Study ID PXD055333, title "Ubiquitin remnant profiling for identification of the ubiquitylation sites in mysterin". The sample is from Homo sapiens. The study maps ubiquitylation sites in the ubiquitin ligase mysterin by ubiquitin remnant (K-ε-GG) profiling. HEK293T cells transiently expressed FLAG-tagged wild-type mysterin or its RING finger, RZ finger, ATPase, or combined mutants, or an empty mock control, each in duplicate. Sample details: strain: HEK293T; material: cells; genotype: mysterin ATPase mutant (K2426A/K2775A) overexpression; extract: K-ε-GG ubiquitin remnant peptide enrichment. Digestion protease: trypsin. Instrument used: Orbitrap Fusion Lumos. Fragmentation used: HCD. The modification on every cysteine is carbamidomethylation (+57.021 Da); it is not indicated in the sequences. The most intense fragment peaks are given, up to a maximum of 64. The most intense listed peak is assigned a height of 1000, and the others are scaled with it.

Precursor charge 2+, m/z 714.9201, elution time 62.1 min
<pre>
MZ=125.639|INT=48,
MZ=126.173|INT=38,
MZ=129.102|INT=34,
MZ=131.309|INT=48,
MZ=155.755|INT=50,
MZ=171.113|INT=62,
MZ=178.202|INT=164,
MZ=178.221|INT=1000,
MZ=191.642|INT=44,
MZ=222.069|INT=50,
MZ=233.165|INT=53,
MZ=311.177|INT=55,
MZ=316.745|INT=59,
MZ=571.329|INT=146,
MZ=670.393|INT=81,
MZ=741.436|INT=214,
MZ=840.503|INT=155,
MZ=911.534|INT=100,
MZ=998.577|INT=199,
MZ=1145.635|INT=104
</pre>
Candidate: AVLFSAVAVGK[+114.0429]PR
Conf.: 0.99
Other contenders: none found
Elemental formula: C65H109N19O17
Theoretical neutral mass: 1427.8249 Da
Error: +0.5 ppm
Bonds covered: 8 of 12
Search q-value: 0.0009
Protein's organism: Homo sapiens
Residues whose order the peaks leave open: A1-V2, G10-R13
Ions assigned: 171.113 [b2] | 571.329 [y4] | 670.393 [y5] | 741.436 [y6] | 840.503 [y7] | 911.534 [y8] | 998.577 [y9] | 1145.635 [y10]